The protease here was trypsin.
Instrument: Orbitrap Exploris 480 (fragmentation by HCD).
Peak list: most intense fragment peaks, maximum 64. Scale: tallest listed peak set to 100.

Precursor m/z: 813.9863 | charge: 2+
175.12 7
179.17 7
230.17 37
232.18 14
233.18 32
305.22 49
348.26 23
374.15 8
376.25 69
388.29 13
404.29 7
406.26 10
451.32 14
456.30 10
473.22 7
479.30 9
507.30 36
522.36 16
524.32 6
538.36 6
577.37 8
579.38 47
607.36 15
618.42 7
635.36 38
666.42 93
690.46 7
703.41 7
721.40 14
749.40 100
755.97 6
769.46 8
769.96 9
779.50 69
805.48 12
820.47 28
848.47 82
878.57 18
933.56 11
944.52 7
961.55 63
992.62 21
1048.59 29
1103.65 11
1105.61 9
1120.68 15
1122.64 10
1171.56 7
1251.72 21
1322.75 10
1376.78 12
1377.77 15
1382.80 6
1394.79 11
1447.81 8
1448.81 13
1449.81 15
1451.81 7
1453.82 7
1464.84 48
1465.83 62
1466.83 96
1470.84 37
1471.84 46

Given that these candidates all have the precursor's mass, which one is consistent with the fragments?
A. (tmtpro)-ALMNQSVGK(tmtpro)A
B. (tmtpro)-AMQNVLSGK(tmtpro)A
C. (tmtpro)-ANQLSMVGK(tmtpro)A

B ((tmtpro)-AMQNVLSGK(tmtpro)A). The number of matched b and y ions is 7 for A, 17 for B and 7 for C.

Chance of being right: 99%
Peak identities: 522.36 -> y2; 579.38 -> y3; 666.42 -> y4; 779.50 -> y5; 878.57 -> y6; 992.62 -> y7; 1120.68 -> y8; 1251.72 -> y9; 376.25 -> b1; 507.30 -> b2; 635.36 -> b3; 749.40 -> b4; 848.47 -> b5; 961.55 -> b6; 1048.59 -> b7; 1105.61 -> b8; 769.46 -> b9^2+; 1103.65 -> y8-17; 944.52 -> b6-17; 348.26 -> a1; 479.30 -> a2; 607.36 -> a3; 721.40 -> a4; 820.47 -> a5; 933.56 -> a6; 805.48 -> parent-17^2+; 374.15 -> int. MQN; 473.22 -> int. MQNV; 577.37 -> int. SGK(tmtpro); 690.46 -> int. LSGK(tmtpro); 305.22 -> intact tag; 769.96 -> b9^2+ 13C